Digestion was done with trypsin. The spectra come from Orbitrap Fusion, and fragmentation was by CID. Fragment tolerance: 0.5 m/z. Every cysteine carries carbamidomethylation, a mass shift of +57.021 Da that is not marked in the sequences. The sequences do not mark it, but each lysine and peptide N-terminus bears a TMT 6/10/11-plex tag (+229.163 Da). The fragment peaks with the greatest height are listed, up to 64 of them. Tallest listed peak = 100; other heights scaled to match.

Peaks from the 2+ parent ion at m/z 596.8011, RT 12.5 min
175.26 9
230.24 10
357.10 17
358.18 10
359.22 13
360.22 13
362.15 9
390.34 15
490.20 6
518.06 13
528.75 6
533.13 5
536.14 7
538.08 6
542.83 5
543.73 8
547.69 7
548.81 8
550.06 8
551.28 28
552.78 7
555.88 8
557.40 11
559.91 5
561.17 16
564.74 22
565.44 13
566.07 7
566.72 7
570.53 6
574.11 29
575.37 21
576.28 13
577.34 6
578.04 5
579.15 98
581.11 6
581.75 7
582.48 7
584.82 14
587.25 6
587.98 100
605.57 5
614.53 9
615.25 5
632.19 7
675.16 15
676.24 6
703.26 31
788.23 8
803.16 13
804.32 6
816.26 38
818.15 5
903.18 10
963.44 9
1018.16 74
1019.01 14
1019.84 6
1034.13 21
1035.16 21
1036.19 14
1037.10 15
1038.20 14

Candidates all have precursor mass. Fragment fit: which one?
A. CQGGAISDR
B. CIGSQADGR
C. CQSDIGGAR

Selected: A, CQGGAISDR. The number of matched b and y ions is 13 for A, 5 for B and 9 for C.

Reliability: 99%
Fragment annotation: 561.17 (y5); 675.16 (y7); 803.16 (y8); 518.06 (b2); 575.37 (b3); 632.19 (b4); 703.26 (b5); 816.26 (b6); 903.18 (b7); 1018.16 (b8); 615.25 (b4-NH3); 362.15 (a1); 788.23 (a6); 587.98 (p-H2O++); 676.24 (y7 isotope); 804.32 (y8 isotope); 1019.01 (b8 isotope)